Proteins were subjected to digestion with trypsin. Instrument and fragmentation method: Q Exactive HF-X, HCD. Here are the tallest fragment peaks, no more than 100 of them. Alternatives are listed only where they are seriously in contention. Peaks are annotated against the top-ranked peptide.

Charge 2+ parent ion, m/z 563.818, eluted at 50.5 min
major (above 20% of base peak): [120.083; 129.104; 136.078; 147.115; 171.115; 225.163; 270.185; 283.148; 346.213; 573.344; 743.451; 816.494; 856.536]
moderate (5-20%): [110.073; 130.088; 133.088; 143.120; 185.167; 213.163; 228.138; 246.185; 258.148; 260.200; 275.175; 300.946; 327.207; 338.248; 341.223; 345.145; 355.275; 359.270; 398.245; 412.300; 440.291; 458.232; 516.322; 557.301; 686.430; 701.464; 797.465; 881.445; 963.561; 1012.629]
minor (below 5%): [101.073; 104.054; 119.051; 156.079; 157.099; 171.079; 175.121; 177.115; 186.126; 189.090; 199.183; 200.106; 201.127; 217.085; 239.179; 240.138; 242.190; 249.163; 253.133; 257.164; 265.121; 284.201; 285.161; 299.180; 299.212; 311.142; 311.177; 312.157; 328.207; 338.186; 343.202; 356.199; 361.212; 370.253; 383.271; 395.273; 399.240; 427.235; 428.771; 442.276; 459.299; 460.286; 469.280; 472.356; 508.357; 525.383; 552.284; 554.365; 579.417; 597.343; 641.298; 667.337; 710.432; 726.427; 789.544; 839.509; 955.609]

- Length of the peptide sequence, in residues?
  9 residues in total.

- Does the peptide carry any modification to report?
  No, nothing to report.

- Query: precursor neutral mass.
  From (m/z − 1.00728) × 2 we get 1125.621 Da.

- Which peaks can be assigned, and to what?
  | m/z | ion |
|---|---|
| 147.115 | y1 |
| 260.200 | y2 |
| 359.270 | y3 |
| 472.356 | y4 |
| 701.464 | y6 |
| 816.494 | y7 |
| 963.561 | y8 |
| 311.142 | b2 |
| 129.104 | y1-H2O |
| 130.088 | y1-NH3 |
| 242.190 | y2-H2O |
| 283.148 | a2 |
| 341.223 | internal-QLV |
| 343.202 | internal-TQL |
| 345.145 | internal-DTQ |
| 458.232 | internal-DTQL |
| 101.073 | Imm-Q |
| 120.083 | Imm-F |
| 136.078 | Imm-Y |

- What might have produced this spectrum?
  1. YFDTQLVLK	very high
Probably co-isolated: IGVIGLGGIAQK (2+, m/z 563.36): b2 171.115, b3 270.185, y2 275.175, y3 346.213, b4 383.271, b5 440.291, y4 459.299, y5 516.322, y6 573.344, y7 686.430, y8 743.451, y9 856.536, y10 955.609, y11 1012.629